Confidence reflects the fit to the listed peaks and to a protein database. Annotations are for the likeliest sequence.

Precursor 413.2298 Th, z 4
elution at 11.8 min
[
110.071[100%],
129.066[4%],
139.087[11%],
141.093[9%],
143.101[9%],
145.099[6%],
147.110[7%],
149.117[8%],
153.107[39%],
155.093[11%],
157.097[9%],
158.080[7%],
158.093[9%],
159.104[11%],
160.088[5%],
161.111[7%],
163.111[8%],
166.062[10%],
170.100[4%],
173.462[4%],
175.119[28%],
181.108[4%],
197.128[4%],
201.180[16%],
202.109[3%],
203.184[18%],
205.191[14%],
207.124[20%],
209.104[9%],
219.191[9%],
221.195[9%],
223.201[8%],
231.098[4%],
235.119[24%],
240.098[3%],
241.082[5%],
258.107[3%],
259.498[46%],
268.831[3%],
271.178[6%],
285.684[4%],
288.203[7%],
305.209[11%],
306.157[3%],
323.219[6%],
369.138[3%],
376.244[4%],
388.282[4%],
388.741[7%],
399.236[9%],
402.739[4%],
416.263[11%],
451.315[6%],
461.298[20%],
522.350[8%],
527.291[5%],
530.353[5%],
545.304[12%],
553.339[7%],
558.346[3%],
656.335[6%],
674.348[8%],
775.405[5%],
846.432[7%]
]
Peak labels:
175.119 → y1 +R
288.203 → y2 +L
416.263 → y3 +Q
545.304 → y4 +E
674.348 → y5 +E
846.432 → y7 +AT
285.684 → b2^2 +HK[iTRAQ8plex]
402.739 → b4^2 +PH
268.831 → b4^3
158.093 → y1-17
271.178 → y2-17
399.236 → y3-17
527.291 → y4-18
656.335 → y5-18
553.339 → b2-17
306.157 → internal PHA
110.071 → Imm-H
What it could be:
- HK[iTRAQ8plex]PHATEEQLR [0.99]
Molecular formula: C64[13C]7H116N23[15N]O21; Monoisotopic mass: 1648.8952 Da; Precursor mass error: -3.1 ppm; Explained intensity: 34%

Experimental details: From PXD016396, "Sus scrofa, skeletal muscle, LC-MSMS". The sample was taken from Sus scrofa domesticus. Cleaved with trypsin. Instrument = Orbitrap Fusion; fragmentation = HCD.